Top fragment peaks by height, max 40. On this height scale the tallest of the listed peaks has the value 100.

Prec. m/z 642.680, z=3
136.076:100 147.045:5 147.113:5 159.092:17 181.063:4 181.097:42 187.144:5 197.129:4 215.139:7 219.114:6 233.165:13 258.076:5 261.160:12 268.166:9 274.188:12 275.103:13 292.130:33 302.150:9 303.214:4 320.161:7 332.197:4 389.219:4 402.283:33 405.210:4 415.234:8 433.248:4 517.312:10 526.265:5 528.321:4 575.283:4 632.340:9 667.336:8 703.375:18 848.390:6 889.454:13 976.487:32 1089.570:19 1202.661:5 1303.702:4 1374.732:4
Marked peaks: 136.08 Imm-Y, 147.11 y(1), 159.09 Imm-W, 187.14 internal TL-28, 197.13 internal TL-18, 215.14 internal TL, 219.11 internal FA, 233.17 internal LF-28, 261.16 internal LF, 275.10 b(2)-17, 292.13 b(2), 302.15 internal FAT-18, 303.21 y(2), 320.16 internal FAT, 332.20 internal LFA, 389.22 internal QLF, 402.28 y(3), 405.21 b(3), 433.25 internal LFAT, 517.31 y(4), 632.34 y(5), 703.38 y(6), 889.45 y(7), 976.49 y(8), 1089.57 y(9), 1202.66 y(10), 1303.70 y(11), 1374.73 y(12)
Leading candidate: YQLFATLLSWADDVRK
Match confidence: confident
Other contenders: none
Formula: C90H136N22O25 | Matched intensity: 78% | Bonds covered: 14 of 15 | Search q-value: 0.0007 | From protein: Pyruvate, phosphate dikinase (ppdK, A0A0K2GF53) | Protein positions: 536-551

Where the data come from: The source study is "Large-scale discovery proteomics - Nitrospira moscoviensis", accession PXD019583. The sample originates from Nitrospira moscoviensis. Experimental condition: strain: M-1; genome: NZ_CP011801.1; material: cells; medium: NOB mineral salts medium with nitrite; setting: membrane bioreactor, steady state; extract: membrane protein fraction (DDM solubilised). The peptides result from digestion with trypsin. Acquired on Q Exactive.